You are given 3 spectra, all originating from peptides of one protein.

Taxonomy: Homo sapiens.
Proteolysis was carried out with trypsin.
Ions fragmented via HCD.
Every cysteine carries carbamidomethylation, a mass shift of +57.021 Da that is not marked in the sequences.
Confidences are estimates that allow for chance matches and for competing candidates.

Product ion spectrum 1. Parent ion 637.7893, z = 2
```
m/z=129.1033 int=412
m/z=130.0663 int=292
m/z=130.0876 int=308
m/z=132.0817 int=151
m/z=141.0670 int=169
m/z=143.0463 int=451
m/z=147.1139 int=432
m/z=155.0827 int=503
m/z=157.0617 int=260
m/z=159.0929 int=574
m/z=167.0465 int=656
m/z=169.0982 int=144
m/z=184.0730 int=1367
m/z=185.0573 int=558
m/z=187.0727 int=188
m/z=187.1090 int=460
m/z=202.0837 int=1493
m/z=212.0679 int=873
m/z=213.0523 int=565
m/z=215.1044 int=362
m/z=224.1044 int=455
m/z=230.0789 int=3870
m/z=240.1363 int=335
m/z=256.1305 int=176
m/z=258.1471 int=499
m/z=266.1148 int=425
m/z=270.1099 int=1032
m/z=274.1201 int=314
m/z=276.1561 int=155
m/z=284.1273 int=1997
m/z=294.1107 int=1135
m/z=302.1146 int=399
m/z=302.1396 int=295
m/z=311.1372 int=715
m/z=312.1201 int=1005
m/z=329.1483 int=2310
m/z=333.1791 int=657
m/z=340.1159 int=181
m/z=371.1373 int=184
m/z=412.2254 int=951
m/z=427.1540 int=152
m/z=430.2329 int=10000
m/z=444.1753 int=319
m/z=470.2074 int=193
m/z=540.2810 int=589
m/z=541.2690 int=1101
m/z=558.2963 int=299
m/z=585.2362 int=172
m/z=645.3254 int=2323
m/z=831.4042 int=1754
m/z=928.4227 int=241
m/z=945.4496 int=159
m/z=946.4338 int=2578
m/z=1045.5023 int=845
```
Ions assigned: y1 +K 147.1139; y2 +E 276.1561; y3 +G 333.1791; y4 +P 430.2329; y5 +Q 558.2963; y6 +S 645.3254; y7 +W 831.4042; y8 +N[+0.9840] 946.4338; y9 +V 1045.5023; b2 +ND 230.0789; b3 +V 329.1483; b4 +N[+0.9840] 444.1753; y1-H2O 129.1033; y1-NH3 130.0876; y2-H2O 258.1471; y4-H2O 412.2254; y5-H2O 540.2810; y5-NH3 541.2690; y8-H2O 928.4227; b2-H2O 212.0679; b2-NH3 213.0523; b3-H2O 311.1372; b3-NH3 312.1201; a2 202.0837; int(PG) 155.0827; int(GE) 187.0727; int(DV-CO) 187.1090; int(DV) 215.1044; int(PGE-H2O) 266.1148; int(WS) 274.1201; int(PGE) 284.1273; int(N[+0.9840]W) 302.1146; W immonium 159.0929
Ranking:
1. NDVN[+0.9840]WSQPGEK (0.99)

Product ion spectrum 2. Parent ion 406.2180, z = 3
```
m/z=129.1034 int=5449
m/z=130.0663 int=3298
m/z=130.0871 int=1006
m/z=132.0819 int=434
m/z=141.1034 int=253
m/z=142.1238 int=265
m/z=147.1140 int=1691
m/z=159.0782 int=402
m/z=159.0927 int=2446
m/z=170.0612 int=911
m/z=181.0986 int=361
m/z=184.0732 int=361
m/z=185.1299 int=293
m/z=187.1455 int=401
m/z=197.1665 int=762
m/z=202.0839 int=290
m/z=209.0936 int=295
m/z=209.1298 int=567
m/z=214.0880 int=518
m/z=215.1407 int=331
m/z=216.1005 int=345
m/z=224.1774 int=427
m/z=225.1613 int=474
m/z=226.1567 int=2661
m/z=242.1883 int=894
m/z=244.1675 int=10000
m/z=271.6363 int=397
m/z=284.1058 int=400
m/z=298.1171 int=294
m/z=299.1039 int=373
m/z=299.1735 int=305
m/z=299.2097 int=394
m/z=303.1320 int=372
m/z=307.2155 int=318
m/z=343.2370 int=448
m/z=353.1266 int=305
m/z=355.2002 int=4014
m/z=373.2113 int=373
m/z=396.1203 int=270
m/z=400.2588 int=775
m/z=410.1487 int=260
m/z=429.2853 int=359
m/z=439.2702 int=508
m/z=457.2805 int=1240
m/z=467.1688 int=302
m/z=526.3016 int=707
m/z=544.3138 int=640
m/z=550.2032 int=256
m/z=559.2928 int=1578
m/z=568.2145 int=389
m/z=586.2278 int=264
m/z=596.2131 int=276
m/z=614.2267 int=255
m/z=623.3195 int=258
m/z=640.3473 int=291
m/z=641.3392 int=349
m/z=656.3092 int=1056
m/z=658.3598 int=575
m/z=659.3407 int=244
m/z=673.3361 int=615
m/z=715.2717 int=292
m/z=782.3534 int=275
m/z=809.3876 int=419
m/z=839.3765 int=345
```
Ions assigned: y1 +K 147.1140; y2 +P 244.1675; y3 +Q[+0.9840] 373.2113; y4 +W 559.2928; y5 +N 673.3361; b2 +KL 242.1883; b3 +T 343.2370; b4 +G 400.2588; b5 +G 457.2805; b6 +S 544.3138; b7 +N 658.3598; y1-H2O 129.1034; y1-NH3 130.0871; y2-H2O 226.1567; y3-H2O 355.2002; y4-NH3++ 271.6363; y5-NH3 656.3092; b2-H2O 224.1774; b2-NH3 225.1613; b5-H2O 439.2702; b6-H2O 526.3016; b7-H2O 640.3473; a5 429.2853; int(TG) 159.0782; int(SN-H2O) 184.0732; int(LT-CO) 187.1455; int(SN) 202.0839; int(LT) 215.1407; int(TGG) 216.1005; int(TGGS) 303.1320; W immonium 159.0927
Ranking:
1. KLTGGSNWQ[+0.9840]PK (0.99)

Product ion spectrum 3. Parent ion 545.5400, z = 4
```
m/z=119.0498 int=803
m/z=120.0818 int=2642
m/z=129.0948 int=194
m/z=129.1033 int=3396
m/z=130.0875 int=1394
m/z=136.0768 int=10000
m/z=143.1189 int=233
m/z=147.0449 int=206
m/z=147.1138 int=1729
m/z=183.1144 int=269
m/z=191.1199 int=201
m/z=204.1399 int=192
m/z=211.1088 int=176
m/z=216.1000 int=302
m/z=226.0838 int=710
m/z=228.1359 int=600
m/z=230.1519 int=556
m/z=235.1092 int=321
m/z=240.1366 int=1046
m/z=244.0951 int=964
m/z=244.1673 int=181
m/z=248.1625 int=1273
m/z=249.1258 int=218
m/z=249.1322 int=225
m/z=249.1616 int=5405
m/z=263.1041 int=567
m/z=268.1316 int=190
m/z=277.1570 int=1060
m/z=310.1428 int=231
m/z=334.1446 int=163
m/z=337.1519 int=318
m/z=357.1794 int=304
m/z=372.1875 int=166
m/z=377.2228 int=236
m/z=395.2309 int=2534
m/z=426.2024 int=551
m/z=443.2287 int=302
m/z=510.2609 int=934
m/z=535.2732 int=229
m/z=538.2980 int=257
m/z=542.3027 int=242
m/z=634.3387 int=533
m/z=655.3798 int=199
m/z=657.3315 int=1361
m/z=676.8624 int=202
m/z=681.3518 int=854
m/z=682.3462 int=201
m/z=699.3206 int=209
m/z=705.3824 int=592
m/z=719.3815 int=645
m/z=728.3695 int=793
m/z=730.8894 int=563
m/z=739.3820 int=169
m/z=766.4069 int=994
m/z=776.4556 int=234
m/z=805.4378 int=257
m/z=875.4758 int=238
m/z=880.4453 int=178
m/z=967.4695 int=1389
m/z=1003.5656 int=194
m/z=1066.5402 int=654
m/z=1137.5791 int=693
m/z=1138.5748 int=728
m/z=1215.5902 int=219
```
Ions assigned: y1 +K 147.1138; y2 +T 248.1625; y3 +F 395.2309; y4 +D 510.2609; y5 +F 657.3315; y6 +A 728.3695; y11++ 681.3518; y12++ +V 730.8894; y13++ +A 766.4069; b2 +YL 277.1570; b6 719.3815; b11++ 676.8624; y1-H2O 129.1033; y1-NH3 130.0875; y2-H2O 230.1519; y3-H2O 377.2228; a2 249.1616; int(NE-CO) 216.1000; int(NE-H2O) 226.0838; int(LN) 228.1359; int(FD-CO) 235.1092; int(NE) 244.0951; int(FT) 249.1258; int(FD) 263.1041; int(AFD) 334.1446; int(LNE) 357.1794; int(NEKA) 443.2287; F immonium 120.0818; Y immonium 136.0768
Ranking:
1. YLNEKAVSYRQVAFDFTK (0.99)

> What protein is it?
Phosphatidylinositol-binding clathrin assembly protein (PICALM, Q13492).

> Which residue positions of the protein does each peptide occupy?
YLNEKAVSYRQVAFDFTK (130-147), NDVNWSQPGEK (560-570), KLTGGSNWQPK (571-581).

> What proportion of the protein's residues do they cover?
The peptides cover 40 of the 652 residues, i.e. 6%.